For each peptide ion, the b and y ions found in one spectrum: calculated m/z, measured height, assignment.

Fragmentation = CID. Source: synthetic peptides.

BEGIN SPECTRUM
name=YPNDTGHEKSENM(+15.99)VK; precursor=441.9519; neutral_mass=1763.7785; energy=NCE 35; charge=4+
No.;peak_mz;Height;Ion
1;147.113;80;y(1)
2;197.112;1;y(3)²⁺
3;246.181;5;y(2)
4;261.123;53;b(2)
5;284.481;9;y(7)³⁺
6;318.655;3;y(5)²⁺
7;327.495;38;y(8)³⁺
8;348.158;2;b(9)³⁺
9;362.171;14;y(6)²⁺
10;373.182;103;y(9)³⁺
11;375.166;8;b(3)
12;377.168;4;b(10)³⁺
13;392.189;64;y(10)³⁺
14;393.164;39;b(7)²⁺
15;393.217;39;y(3)
16;420.183;62;b(11)³⁺
17;426.218;1000;y(7)²⁺
18;457.686;11;b(8)²⁺
19;464.214;38;y(12)³⁺
20;490.193;225;b(4)
21;507.209;72;b(13)³⁺
22;507.260;72;y(4)
23;521.733;44;b(9)²⁺
24;559.269;48;y(9)²⁺
25;565.249;12;b(10)²⁺
26;587.780;57;y(10)²⁺
27;591.241;3;b(5)
28;629.770;13;b(11)²⁺
29;636.302;5;y(5)
30;638.304;88;y(11)²⁺
31;648.262;7;b(6)
32;695.817;117;y(12)²⁺
33;723.334;31;y(6)
34;752.838;79;y(13)²⁺
35;760.310;11;b(13)²⁺
36;851.429;6;y(7)
37;914.364;2;b(8)
38;980.472;2;y(8)
39;1042.459;1;b(9)
END SPECTRUM

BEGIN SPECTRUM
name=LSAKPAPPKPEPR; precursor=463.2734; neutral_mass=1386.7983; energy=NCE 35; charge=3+
No.;peak_mz;Height;Ion
1;175.119;47;y(1)
2;201.111;70;y(3)²⁺
3;201.123;70;b(2)
4;249.637;101;y(4)²⁺
5;272.160;1000;b(3)
6;272.172;1000;y(2)
7;284.676;4;b(6)²⁺
8;313.685;7;y(5)²⁺
9;333.203;287;b(7)²⁺
10;362.211;18;y(6)²⁺
11;381.729;137;b(8)²⁺
12;400.255;36;b(4)
13;401.214;25;y(3)
14;410.737;263;y(7)²⁺
15;445.777;127;b(9)²⁺
16;446.256;127;y(8)²⁺
17;494.782;457;y(9)²⁺
18;497.308;21;b(5)
19;498.267;826;y(4)
20;568.345;226;b(6)
21;607.351;1;b(12)²⁺
22;626.362;46;y(5)
23;637.864;196;y(12)²⁺
24;665.398;106;b(7)
25;723.415;81;y(6)
26;762.451;18;b(8)
27;820.468;21;y(7)
28;890.546;55;b(9)
29;891.505;27;y(8)
30;987.599;1;b(10)
31;988.557;11;y(9)
END SPECTRUM

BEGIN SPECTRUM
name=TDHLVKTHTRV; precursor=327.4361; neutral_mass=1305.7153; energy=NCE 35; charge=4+
No.;peak_mz;Height;Ion
1;118.086;1;y(1)
2;137.597;1;y(2)²⁺
3;177.574;2;b(3)²⁺
4;188.121;3;y(3)²⁺
5;205.119;1;y(5)³⁺
6;217.082;25;b(2)
7;232.134;1;b(6)³⁺
8;234.116;107;b(4)²⁺
9;247.817;12;y(6)³⁺
10;256.651;9;y(4)²⁺
11;265.817;2;b(7)³⁺
12;274.187;4;y(2)
13;280.840;9;y(7)³⁺
14;283.650;5;b(5)²⁺
15;307.174;31;y(5)²⁺
16;311.503;25;b(8)³⁺
17;318.535;1000;y(8)³⁺
18;347.698;2;b(6)²⁺
19;354.141;13;b(3)
20;364.221;220;y(9)³⁺
21;371.222;44;y(6)²⁺
22;375.235;39;y(3)
23;398.222;1;b(7)²⁺
24;402.563;606;y(10)³⁺
25;420.756;40;y(7)²⁺
26;466.751;6;b(8)²⁺
27;467.225;5;b(4)
28;477.298;38;y(8)²⁺
29;512.294;3;y(4)
30;566.293;1;b(5)
31;595.325;2;b(10)²⁺
32;613.342;5;y(5)
END SPECTRUM

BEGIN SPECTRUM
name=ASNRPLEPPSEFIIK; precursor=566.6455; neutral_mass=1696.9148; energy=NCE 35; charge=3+
No.;peak_mz;Height;Ion
1;187.144;1;y(3)²⁺
2;215.114;1;b(4)²⁺
3;260.197;1;y(2)
4;263.640;1;b(5)²⁺
5;273.119;1;b(3)
6;320.182;9;b(6)²⁺
7;325.200;1;y(5)²⁺
8;368.716;1;y(6)²⁺
9;373.281;2;y(3)
10;384.704;174;b(7)²⁺
11;417.242;13;y(7)²⁺
12;429.220;11;b(4)
13;433.230;86;b(8)²⁺
14;465.768;1000;y(8)²⁺
15;481.756;8;b(9)²⁺
16;520.349;4;y(4)
17;525.272;5;b(10)²⁺
18;526.273;2;b(5)
19;530.290;8;y(9)²⁺
20;586.832;1;y(10)²⁺
21;589.794;1;b(11)²⁺
22;635.358;7;y(11)²⁺
23;639.357;31;b(6)
24;649.392;4;y(5)
25;663.328;11;b(12)²⁺
26;713.409;6;y(12)²⁺
27;719.870;6;b(13)²⁺
28;736.424;11;y(6)
29;768.400;408;b(7)
30;770.430;81;y(13)²⁺
31;776.412;7;b(14)²⁺
32;813.946;11;y(14)²⁺
33;833.477;64;y(7)
34;865.453;2;b(8)
35;930.529;101;y(8)
36;1059.572;2;y(9)
END SPECTRUM

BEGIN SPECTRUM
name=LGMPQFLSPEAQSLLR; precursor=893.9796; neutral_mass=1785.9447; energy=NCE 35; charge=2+
No.;peak_mz;Height;Ion
1;288.203;7;y(2)
2;302.153;2;b(3)
3;399.206;3;b(4)
4;401.287;7;y(3)
5;457.259;4;y(8)²⁺
6;488.319;36;y(4)
7;500.775;1;y(9)²⁺
8;527.265;19;b(5)
9;557.317;1;y(10)²⁺
10;616.378;30;y(5)
11;674.333;85;b(6)
12;687.415;45;y(6)
13;694.880;10;y(12)²⁺
14;743.407;1000;y(13)²⁺
15;787.417;188;b(7)
16;808.927;122;y(14)²⁺
17;816.457;15;y(7)
18;837.438;8;y(15)²⁺
19;874.449;84;b(8)
20;913.510;601;y(8)
21;971.502;4;b(9)
22;1000.542;746;y(9)
23;1100.544;14;b(10)
24;1113.626;258;y(10)
25;1171.582;14;b(11)
26;1260.695;163;y(11)
27;1299.640;14;b(12)
28;1386.672;4;b(13)
29;1388.753;17;y(12)
30;1485.806;26;y(13)
31;1499.756;7;b(14)
32;1612.840;14;b(15)
33;1616.846;1;y(14)
34;1673.868;1;y(15)
END SPECTRUM

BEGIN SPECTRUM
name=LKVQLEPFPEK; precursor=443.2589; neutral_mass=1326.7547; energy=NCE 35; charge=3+
No.;peak_mz;Height;Ion
1;147.113;15;y(1)
2;171.131;3;b(3)²⁺
3;187.108;10;y(3)²⁺
4;235.160;4;b(4)²⁺
5;242.186;55;b(2)
6;260.642;3;y(4)²⁺
7;276.155;5;y(2)
8;291.702;73;b(5)²⁺
9;309.168;665;y(5)²⁺
10;341.255;18;b(3)
11;356.224;638;b(6)²⁺
12;373.208;142;y(3)
13;404.750;20;b(7)²⁺
14;430.232;17;y(7)²⁺
15;469.313;44;b(4)
16;478.284;28;b(8)²⁺
17;494.261;5;y(8)²⁺
18;520.277;29;y(4)
19;526.811;6;b(9)²⁺
20;543.795;94;y(9)²⁺
21;582.397;69;b(5)
22;591.332;12;b(10)²⁺
23;607.843;65;y(10)²⁺
24;617.329;1000;y(5)
25;711.440;236;b(6)
26;746.372;21;y(6)
27;808.493;2;b(7)
28;859.456;8;y(7)
29;955.561;3;b(8)
30;1086.583;1;y(9)
END SPECTRUM

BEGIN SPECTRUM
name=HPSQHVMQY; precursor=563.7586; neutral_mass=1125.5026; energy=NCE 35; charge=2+
No.;peak_mz;Height;Ion
1;182.081;16;y(1)
2;235.119;199;b(2)
3;294.138;35;b(5)²⁺
4;310.140;122;y(2)
5;322.151;6;b(3)
6;343.672;70;b(6)²⁺
7;409.192;96;b(7)²⁺
8;441.180;188;y(3)
9;446.703;5;y(7)²⁺
10;450.210;68;b(4)
11;473.222;1000;b(8)²⁺
12;495.229;346;y(8)²⁺
13;540.249;98;y(4)
14;587.268;85;b(5)
15;677.308;28;y(5)
16;686.337;298;b(6)
17;805.366;9;y(6)
18;817.377;307;b(7)
19;892.398;178;y(7)
20;945.436;12;b(8)
21;989.451;144;y(8)
END SPECTRUM

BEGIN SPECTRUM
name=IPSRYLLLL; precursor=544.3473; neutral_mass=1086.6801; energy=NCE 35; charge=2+
No.;peak_mz;Height;Ion
1;211.144;11;b(2)
2;245.186;190;y(2)
3;298.176;9;b(3)
4;309.174;11;b(5)²⁺
5;358.270;37;y(3)
6;365.716;53;b(6)²⁺
7;422.258;482;b(7)²⁺
8;439.279;9;y(7)²⁺
9;454.277;24;b(4)
10;471.354;20;y(4)
11;478.800;1000;b(8)²⁺
12;487.805;567;y(8)²⁺
13;617.341;35;b(5)
14;634.417;13;y(5)
15;730.425;185;b(6)
16;790.519;6;y(6)
17;843.509;697;b(7)
18;877.551;65;y(7)
19;956.593;108;b(8)
20;974.603;75;y(8)
END SPECTRUM

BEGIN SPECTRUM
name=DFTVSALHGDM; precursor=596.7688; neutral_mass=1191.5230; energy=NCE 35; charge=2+
No.;peak_mz;Height;Ion
1;263.103;194;b(2)
2;265.085;9;y(2)
3;322.107;25;y(3)
4;322.147;25;y(6)²⁺
5;364.150;228;b(3)
6;415.197;8;y(8)²⁺
7;436.219;8;b(8)²⁺
8;459.166;160;y(4)
9;463.219;136;b(4)
10;465.721;111;y(9)²⁺
11;522.243;127;b(10)²⁺
12;539.255;19;y(10)²⁺
13;550.251;112;b(5)
14;572.250;190;y(5)
15;621.288;39;b(6)
16;643.287;196;y(6)
17;730.319;1000;y(7)
18;734.372;61;b(7)
19;829.387;383;y(8)
20;871.431;87;b(8)
21;928.452;16;b(9)
22;930.435;562;y(9)
23;1043.479;319;b(10)
24;1077.503;1;y(10)
END SPECTRUM

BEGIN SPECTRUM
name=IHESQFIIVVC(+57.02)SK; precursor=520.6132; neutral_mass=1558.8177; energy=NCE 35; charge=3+
No.;peak_mz;Height;Ion
1;147.113;1;y(1)
2;190.600;1;b(3)²⁺
3;234.116;13;b(4)²⁺
4;234.145;13;y(2)
5;247.126;9;y(4)²⁺
6;251.150;14;b(2)
7;296.660;82;y(5)²⁺
8;298.145;6;b(5)²⁺
9;353.202;256;y(6)²⁺
10;371.680;75;b(6)²⁺
11;380.193;8;b(3)
12;394.175;139;y(3)
13;409.744;79;y(7)²⁺
14;428.222;1000;b(7)²⁺
15;467.225;20;b(4)
16;483.278;66;y(8)²⁺
17;484.764;888;b(8)²⁺
18;493.244;641;y(4)
19;534.298;437;b(9)²⁺
20;547.307;1;y(9)²⁺
21;583.832;215;b(10)²⁺
22;590.823;105;y(10)²⁺
23;592.312;585;y(5)
24;595.283;30;b(5)
25;655.345;11;y(11)²⁺
26;663.847;61;b(11)²⁺
27;705.396;838;y(6)
28;707.363;46;b(12)²⁺
29;723.874;22;y(12)²⁺
30;742.352;296;b(6)
31;818.480;44;y(7)
32;855.436;336;b(7)
33;965.549;3;y(8)
34;968.520;93;b(8)
35;1067.588;5;b(9)
36;1166.657;1;b(10)
END SPECTRUM

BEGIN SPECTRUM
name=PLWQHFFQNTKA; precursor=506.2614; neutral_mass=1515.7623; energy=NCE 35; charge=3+
No.;peak_mz;Height;Ion
1;160.102;1;y(3)²⁺
2;211.144;82;b(2)
3;217.124;2;y(4)²⁺
4;218.150;16;y(2)
5;281.153;3;y(5)²⁺
6;319.198;16;y(3)
7;331.674;101;b(5)²⁺
8;354.687;7;y(6)²⁺
9;397.223;26;b(3)
10;405.208;104;b(6)²⁺
11;428.222;48;y(7)²⁺
12;433.241;42;y(4)
13;478.742;53;b(7)²⁺
14;496.751;78;y(8)²⁺
15;525.282;28;b(4)
16;561.299;104;y(5)
17;599.793;57;b(9)²⁺
18;650.317;120;b(10)²⁺
19;653.820;1000;y(10)²⁺
20;662.341;118;b(5)
21;708.367;177;y(6)
22;710.362;389;y(11)²⁺
23;714.365;23;b(11)²⁺
24;809.409;21;b(6)
25;855.436;75;y(7)
26;956.478;16;b(7)
27;992.495;56;y(8)
28;1084.536;9;b(8)
29;1120.553;3;y(9)
30;1198.579;1;b(9)
31;1299.627;1;b(10)
END SPECTRUM